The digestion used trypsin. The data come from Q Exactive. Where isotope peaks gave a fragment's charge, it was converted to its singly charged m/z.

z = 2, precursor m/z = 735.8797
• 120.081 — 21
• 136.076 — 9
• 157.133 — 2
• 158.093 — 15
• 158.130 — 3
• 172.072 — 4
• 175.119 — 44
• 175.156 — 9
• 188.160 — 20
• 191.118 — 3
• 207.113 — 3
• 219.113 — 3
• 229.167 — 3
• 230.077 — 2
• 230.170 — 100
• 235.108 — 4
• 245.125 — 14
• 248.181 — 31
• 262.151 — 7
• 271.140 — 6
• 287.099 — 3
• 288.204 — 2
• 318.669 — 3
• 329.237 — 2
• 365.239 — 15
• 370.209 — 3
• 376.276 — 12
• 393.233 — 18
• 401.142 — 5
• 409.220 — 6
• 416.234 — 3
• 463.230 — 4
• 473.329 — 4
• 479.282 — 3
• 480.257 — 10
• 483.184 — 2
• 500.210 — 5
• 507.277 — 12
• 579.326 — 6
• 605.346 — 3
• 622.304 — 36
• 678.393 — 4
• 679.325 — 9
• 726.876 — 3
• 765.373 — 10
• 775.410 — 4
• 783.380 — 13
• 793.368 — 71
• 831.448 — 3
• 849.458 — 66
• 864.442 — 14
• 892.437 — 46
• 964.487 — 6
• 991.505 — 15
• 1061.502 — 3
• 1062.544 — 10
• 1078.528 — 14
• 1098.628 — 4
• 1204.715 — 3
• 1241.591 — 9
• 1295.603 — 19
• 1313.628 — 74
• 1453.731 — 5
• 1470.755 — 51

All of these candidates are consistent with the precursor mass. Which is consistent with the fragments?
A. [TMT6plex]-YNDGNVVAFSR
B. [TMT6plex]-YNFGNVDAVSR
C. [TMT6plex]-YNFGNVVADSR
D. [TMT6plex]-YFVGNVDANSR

(A)
Compare the matched b and y ions: 17 for A, 7 for B, 7 for C and 4 for D.

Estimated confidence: 99%
Peaks accounted for: y1 (175.119), y2 (262.151), y3 (409.220), y4 (480.257), y5 (579.326), y6 (678.393), y8 (849.458), y9 (964.487), y10 (1078.528), b1 (393.233), b2 (507.277), b3 (622.304), b4 (679.325), b5 (793.368), b6 (892.437), b7 (991.505), b8 (1062.544), y1-NH3 (158.093), y2-NH3 (245.125), y4-NH3 (463.230), y7-NH3 (775.410), y8-H2O (831.448), y10-NH3 (1061.502), a1 (365.239), a2 (479.282), a5 (765.373), a6 (864.442), parent-H2O²⁺ (726.876), parent (1470.755), internal GN (172.072), internal AF-CO (191.118), internal FS-CO (207.113), internal AF (219.113), internal ND (230.077), internal FS (235.108), internal GNV (271.140), internal NDG (287.099), internal GNVV (370.209), internal NDGN (401.142), immonium F (120.081), immonium Y (136.076), cleaved tag (230.170)